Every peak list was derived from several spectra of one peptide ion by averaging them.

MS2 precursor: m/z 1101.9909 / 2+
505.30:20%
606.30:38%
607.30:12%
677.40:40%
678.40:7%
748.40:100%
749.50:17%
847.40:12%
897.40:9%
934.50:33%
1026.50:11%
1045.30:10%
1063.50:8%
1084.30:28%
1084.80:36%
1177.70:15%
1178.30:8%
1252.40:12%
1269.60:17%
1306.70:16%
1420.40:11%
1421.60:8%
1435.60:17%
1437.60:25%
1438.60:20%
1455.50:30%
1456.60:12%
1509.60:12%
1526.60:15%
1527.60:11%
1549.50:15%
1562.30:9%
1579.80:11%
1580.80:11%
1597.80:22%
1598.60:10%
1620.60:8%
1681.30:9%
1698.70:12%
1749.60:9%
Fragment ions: y4 505.30; y5 +T 606.30; y6 +A 677.40; y7 +A 748.40; y8 +V 847.40; y9 +S 934.50; y10 +E 1063.50; y11 +N 1177.70; y12 +E 1306.70; y13 +E 1435.60; y14 +N 1549.50; y15 +A 1620.60; y16 +E 1749.60; y19^2 +PIE 1045.30; b8 897.40; b9 +E 1026.50; b11 +NE 1269.60; b13 +SV 1455.50; b14 +A 1526.60; b15 +A 1597.80; b16 +T 1698.70; b11-NH3 1252.40; b13-H2O 1437.60; b14-NH3 1509.60; b15-H2O 1579.80; y5 13C 607.30; y6 13C 678.40; y7 13C 749.50; b13 13C 1456.60; b14 13C 1527.60
Assignment: NPIEEANEENESVAATSNER
ID confidence: almost certain, 99%
Elemental formula: C87H139N27O40 | Calculated monoisotopic mass: 2201.9673 Da | Backbone bonds with an ion: 14 of 19 | Species: Schizosaccharomyces pombe | Order not fixed by the main ion series: P2-E4, S17-R20

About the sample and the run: Species: Schizosaccharomyces pombe. Fragmentation was done with CID. Fragment tolerance: 0.5 m/z.